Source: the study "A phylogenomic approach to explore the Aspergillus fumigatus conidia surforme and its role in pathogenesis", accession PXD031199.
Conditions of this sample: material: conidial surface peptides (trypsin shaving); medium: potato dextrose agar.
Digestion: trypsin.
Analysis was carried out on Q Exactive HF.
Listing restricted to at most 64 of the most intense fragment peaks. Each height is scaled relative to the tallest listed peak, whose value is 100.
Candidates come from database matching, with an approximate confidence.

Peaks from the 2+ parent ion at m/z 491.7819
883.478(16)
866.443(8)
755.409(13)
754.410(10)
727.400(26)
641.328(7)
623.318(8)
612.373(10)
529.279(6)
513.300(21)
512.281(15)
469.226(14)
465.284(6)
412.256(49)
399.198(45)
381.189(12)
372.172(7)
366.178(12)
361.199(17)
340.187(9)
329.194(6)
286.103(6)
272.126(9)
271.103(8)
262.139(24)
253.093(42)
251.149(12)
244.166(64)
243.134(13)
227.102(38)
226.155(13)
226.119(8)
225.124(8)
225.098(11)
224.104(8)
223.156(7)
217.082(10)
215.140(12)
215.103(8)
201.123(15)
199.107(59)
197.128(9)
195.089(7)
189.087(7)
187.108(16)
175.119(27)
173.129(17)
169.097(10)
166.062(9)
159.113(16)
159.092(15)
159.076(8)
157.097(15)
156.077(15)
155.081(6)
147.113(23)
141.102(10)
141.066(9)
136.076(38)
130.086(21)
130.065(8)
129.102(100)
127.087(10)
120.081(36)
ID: VGVDVTPAPK
Posterior probability: 99%
Not ruled out: none
Modifications: none
Share of listed intensity explained: 31%
Backbone bonds with an ion: 7 of 9
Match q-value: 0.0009
Precursor neutral mass: 981.549 Da
Cleavage: one end was not made by the enzyme
Labelled peaks: 129.10 = a2, 130.09 = y1-17, 147.11 = y1, 157.10 = b2, 226.16 = y2-18, 244.17 = y2, 272.13 = GVD internal, 412.26 = y4, 513.30 = y5, 612.37 = y6, 727.40 = y7